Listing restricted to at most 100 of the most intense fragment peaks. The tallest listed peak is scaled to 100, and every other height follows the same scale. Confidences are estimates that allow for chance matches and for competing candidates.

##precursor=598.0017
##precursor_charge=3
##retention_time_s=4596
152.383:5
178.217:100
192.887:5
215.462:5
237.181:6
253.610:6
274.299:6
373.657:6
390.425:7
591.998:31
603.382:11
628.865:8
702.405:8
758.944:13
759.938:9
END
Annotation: y_4 603.382, y_9++ 628.865, y_10++ 702.405, y_11++ 758.944, prec-H2O+++ 591.998
Best candidate: QFLFRPWDVTK[GG]LK - likely; or QFLFRPWDVTKLK[GG] - unlikely
Same sequence; the site is what is uncertain.
From protein: Ubiquitin-like modifier-activating enzyme 1 (UBA1, P22314); Species: Homo sapiens; Precursor neutral mass: 1790.983 Da

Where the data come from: The sample was taken from Homo sapiens. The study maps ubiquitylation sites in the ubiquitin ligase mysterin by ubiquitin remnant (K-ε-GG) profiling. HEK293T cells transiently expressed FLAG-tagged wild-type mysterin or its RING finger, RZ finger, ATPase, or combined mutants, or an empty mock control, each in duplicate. Conditions of this sample: strain: HEK293T; material: cells; genotype: mysterin wild type overexpression; extract: K-ε-GG ubiquitin remnant peptide enrichment. enzyme=trypsin. Data were collected with HCD fragmentation on Orbitrap Fusion Lumos.